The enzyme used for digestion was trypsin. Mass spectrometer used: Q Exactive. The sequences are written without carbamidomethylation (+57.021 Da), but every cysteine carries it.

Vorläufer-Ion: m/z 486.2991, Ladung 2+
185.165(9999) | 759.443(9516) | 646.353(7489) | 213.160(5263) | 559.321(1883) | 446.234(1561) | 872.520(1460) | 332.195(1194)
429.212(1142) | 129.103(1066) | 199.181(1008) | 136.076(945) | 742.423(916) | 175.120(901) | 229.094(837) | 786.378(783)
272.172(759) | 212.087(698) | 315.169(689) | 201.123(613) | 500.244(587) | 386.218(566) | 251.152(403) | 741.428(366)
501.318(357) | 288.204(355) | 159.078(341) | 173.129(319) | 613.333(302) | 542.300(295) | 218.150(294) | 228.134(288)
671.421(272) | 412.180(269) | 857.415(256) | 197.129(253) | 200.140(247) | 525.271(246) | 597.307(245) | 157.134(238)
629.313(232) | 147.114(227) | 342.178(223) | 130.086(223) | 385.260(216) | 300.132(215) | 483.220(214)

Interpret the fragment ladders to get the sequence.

With m/z 486.2991 and charge 2+, the precursor has a neutral mass of 970.584 Da.

The y ladder begins at 19.018 (water plus a proton) and is read from the C-terminus:
y1 147.114: +128.096 = K
y2 218.150: +71.036 = A
y3 332.195: +114.045 = N
y4 446.234: +114.039 = N
y5 559.321: +113.087 = L/I
y6 646.353: +87.032 = S
y7 759.443: +113.090 = L/I
y8 872.520: +113.077 = L/I
Last y -> MH+ (whole peptide): 99.07 = V

The matching peptide is VLLSLNNAK; 970.581 Da is its calculated mass. The masses do not tell L from I, so that choice is not read from the ladders.

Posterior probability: 99%
Matched peaks: 147.11: y1, 218.15: y2, 332.20: y3, 446.23: y4, 559.32: y5, 646.35: y6, 759.44: y7, 872.52: y8, 213.16: b2, 129.10: y1-H2O, 130.09: y1-NH3, 200.14: y2-H2O, 201.12: y2-NH3, 315.17: y3-NH3, 429.21: y4-NH3, 542.30: y5-NH3, 741.43: y7-H2O, 185.17: a2, 228.13: internal-LN, 229.09: internal-NN, 300.13: internal-NNA, 342.18: internal-LNN